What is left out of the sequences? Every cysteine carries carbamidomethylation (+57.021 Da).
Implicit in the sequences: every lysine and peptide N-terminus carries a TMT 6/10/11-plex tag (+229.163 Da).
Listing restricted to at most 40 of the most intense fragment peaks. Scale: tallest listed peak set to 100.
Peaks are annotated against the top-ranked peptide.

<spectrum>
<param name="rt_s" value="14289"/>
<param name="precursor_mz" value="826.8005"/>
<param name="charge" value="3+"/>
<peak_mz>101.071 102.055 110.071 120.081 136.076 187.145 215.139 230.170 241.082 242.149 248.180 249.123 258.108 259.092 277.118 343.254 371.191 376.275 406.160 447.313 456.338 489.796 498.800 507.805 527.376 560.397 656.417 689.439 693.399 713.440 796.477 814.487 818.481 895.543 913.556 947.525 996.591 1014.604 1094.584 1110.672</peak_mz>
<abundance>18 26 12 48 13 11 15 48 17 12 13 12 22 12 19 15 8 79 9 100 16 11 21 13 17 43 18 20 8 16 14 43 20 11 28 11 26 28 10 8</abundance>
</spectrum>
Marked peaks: 376.275 [y1 +K]; 447.313 [y2 +A]; 560.397 [y3 +I]; 689.439 [y4 +E]; 818.481 [y5 +E]; 947.525 [y6 +E]; 1094.584 [y7 +F]; 343.254 [b1 +L]; 456.338 [b2 +I]; 527.376 [b3 +A]; 656.417 [b4 +E]; 713.440 [b5 +G]; 814.487 [b6 +T]; 913.556 [b7 +V]; 1014.604 [b8 +T]; 796.477 [b6-H2O]; 895.543 [b7-H2O]; 996.591 [b8-H2O]; 187.145 [TL-CO internal]; 215.139 [TL internal]; 241.082 [EE-H2O internal]; 242.149 [LQ internal]; 249.123 [EF-CO internal]; 258.108 [QE internal]; 259.092 [EE internal]; 277.118 [EF internal]; 371.191 [LQE internal]; 406.160 [EFE internal]; 101.071 [immonium Q]; 102.055 [immonium E]; 120.081 [immonium F]; 230.170 [tag ion]
Proposed peptide: LIAEGTVTLQEFEEEIAK
Conf.: near certain, 99%
Error: +5.1 ppm; Cleavages seen: 15 of 17; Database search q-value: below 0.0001; Organism: Mus musculus; Measured neutral mass: 2477.380 Da; Residues the ladder does not order: L9-E11

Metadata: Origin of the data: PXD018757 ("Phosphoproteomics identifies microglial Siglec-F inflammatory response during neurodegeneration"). The biological source of the sample is Mus musculus. The sample: method: TMT labelled, phosphopeptide enrichment, LC-MS/MS. The sample was digested using trypsin. Method used for fragmentation: HCD.